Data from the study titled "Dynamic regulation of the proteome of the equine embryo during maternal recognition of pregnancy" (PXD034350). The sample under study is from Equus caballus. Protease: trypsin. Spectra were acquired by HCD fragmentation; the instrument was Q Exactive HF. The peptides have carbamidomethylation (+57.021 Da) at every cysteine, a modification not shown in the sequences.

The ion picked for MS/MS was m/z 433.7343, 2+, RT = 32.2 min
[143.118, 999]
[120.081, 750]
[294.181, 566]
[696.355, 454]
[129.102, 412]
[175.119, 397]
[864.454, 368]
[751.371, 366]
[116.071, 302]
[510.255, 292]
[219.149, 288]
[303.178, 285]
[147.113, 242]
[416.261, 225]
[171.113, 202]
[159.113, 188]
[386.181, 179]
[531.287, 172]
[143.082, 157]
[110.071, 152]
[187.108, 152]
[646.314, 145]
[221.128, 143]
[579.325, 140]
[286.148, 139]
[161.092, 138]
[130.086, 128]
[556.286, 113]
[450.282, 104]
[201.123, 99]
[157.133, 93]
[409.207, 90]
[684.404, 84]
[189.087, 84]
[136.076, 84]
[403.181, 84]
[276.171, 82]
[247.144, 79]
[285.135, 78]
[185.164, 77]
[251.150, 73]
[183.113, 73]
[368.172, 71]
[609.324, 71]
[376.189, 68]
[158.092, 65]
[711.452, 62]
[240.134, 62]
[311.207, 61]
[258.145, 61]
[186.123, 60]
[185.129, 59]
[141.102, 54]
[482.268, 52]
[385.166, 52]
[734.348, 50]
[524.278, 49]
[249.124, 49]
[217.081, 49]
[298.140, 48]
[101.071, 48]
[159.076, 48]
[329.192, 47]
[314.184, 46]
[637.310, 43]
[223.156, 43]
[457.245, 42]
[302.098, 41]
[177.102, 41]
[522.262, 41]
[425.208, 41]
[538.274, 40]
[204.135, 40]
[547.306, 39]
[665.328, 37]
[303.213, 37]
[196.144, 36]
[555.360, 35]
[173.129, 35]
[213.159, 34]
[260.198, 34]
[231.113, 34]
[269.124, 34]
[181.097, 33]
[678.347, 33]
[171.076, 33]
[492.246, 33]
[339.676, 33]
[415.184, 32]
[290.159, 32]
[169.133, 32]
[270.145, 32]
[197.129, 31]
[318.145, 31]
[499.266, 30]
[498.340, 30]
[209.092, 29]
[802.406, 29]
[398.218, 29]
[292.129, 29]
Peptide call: GLSVTDFK
Confidence in the match: 99%
Modifications: none
Bond coverage: 6 of 7
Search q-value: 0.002
Protein's organism: Equus caballus
Stretches of unproven order: G1-L2
Peak labels:
- 120.081: Imm-F
- 129.102: y1-H2O
- 130.086: y1-NH3
- 143.118: a2
- 147.113: y1
- 171.113: b2
- 240.134: b3-H2O
- 258.145: b3
- 276.171: y2-H2O
- 294.181: y2
- 339.676: y6-H2O^2+
- 403.181: internal SVTD
- 409.207: y3
- 492.246: y4-H2O
- 510.255: y4
- 609.324: y5
- 678.347: y6-H2O
- 696.355: y6
Probably mixed in: TFHLGVDDIQR, 3+, precursor 434.23. Ions: y1 175.119, b2 249.124, y2 303.178, b3 386.181, y3 416.261, b4 499.266, y4 531.287, b5 556.286, y5 646.314, y7 802.406